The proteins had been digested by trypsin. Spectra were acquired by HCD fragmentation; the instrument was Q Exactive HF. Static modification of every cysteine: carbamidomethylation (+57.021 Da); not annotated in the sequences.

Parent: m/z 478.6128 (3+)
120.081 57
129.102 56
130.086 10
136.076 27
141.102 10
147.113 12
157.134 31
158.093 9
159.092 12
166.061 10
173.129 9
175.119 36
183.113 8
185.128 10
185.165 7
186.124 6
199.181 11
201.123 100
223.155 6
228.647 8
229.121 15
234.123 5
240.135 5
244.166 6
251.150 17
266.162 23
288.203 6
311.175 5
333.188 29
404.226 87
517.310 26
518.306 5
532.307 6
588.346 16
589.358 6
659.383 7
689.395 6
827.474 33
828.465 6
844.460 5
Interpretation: DLLHKPAAAIASAR [near certain, 99%]
PTMs: none | Calculated mass: 1432.8150 Da | Precursor mass error: +1.1 ppm | Bonds covered: 9 of 13 | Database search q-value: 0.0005 | Residues whose order the peaks leave open: D1-L2, L3-H4, P6-A7, S12-A13
Fragment ions:
ion	m/z
a2	201.123
y4	404.226
y1	175.119
y9	827.474
int. AI-CO	157.134
y3	333.188
y5	517.310
int. HK	266.162
int. LH	251.150
y6	588.346
b2	229.121
int. AI	185.128
y1-NH3	158.093
y7	659.383
int. LH-CO	223.155
b4++	240.135